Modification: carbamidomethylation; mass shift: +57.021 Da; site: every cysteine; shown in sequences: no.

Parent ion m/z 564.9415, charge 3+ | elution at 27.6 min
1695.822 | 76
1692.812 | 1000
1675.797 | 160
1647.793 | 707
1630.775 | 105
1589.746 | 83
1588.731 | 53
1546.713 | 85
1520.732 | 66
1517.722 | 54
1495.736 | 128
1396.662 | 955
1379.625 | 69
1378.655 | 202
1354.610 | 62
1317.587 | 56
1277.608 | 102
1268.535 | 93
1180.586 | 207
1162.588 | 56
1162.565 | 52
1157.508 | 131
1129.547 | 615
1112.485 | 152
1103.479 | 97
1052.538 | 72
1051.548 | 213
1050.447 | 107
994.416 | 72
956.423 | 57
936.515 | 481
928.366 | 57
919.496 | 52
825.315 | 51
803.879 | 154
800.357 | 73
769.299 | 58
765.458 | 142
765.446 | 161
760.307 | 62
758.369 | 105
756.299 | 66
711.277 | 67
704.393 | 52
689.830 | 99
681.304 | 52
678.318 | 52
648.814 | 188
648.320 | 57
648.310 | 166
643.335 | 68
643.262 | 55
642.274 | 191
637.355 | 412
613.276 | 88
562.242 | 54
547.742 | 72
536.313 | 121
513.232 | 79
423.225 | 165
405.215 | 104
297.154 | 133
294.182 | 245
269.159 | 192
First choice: NTVT[Dehydrated]DEDGNKTIEFK 0.80 / another sequence or form 0.20
Identified fragments:
294.18,y2
423.23,y3
536.31,y4
637.36,y5
765.45,y6
936.52,y8
1051.55,y9
1180.59,y10
648.31,y11²⁺
1378.66,y12
689.83,y12²⁺
513.23,b5
642.27,b6
928.37,b9
1157.51,b11
1546.71,b14
405.22,y3-H2O
919.50,y8-NH3
1162.57,y10-H2O
1277.61,y11-H2O
297.15,b3-H2O
1692.81,precursor
648.81,y11²⁺ M+1

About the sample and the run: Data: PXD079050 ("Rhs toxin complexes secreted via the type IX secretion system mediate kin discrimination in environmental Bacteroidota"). The material is from Chryseobacterium nematophagum. Proteolysis: trypsin. The data come from timsTOF HT.